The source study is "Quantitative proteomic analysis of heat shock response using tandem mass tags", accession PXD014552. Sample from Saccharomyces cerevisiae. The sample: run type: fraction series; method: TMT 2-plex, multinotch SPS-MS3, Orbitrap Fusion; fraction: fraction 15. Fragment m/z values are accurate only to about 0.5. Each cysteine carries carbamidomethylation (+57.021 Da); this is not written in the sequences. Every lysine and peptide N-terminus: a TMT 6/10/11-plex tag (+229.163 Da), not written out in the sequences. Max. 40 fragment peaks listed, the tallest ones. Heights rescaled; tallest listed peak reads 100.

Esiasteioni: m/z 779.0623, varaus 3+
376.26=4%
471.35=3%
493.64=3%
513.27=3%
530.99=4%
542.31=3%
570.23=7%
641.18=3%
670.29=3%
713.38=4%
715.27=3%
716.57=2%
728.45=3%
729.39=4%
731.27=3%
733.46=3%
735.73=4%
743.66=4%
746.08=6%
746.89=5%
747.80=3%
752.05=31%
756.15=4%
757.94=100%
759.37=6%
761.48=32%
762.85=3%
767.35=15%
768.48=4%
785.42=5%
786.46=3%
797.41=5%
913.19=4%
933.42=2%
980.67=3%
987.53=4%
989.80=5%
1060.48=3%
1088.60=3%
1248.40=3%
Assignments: 376.26 y1; 513.27 y2; 570.23 y3; 641.18 y4; 728.45 y5; 471.35 b2; 542.31 b3; 670.29 b4; 785.42 b5; 1060.48 b7; 1248.40 b9; 767.35 b5-H2O or y13-NH3(2+); 786.46 b5 isotope
Hits: {"QLAQDQM[Oxidation]STTGSNSAGHK": "secure"}
Molecular formula: C89[13C]8H161N27[15N]2O35S
Error: +0.5 ppm
Bond coverage: 11 of 17
Species: Saccharomyces cerevisiae
Measured neutral mass: 2334.165 Da
Order taken from the database: Q1-L2, Q6-M7, S8-T9, T10-N13